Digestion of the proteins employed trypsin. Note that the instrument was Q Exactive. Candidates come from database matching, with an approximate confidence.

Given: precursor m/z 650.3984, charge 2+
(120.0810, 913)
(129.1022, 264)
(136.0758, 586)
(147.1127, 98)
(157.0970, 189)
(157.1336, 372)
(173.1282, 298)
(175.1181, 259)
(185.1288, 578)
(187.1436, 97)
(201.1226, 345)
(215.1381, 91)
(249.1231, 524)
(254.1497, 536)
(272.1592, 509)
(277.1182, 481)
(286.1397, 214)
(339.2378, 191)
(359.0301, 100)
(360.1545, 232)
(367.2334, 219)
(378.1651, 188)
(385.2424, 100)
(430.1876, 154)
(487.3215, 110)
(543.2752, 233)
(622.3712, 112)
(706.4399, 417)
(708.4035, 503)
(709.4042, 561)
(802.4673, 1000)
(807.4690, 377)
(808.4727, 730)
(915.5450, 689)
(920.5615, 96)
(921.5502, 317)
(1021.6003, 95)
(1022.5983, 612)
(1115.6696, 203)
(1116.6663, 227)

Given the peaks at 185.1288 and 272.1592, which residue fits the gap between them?
Between the peaks lies a gap of 87.0304, matching serine (S), for which the residue mass is 87.0320.

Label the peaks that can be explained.
y1 147.11, y4 487.32, y7 802.47, y8 915.55, y10 1115.67, b2 185.13, b3 272.16, b4 385.24, y1-H2O 129.10, b3-H2O 254.15, b4-H2O 367.23, b10-H2O 1022.60, a2 157.13, y10 M+1 1116.67

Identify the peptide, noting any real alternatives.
{"LASLISLDNIIK": 0.99}

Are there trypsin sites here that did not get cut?
No, none.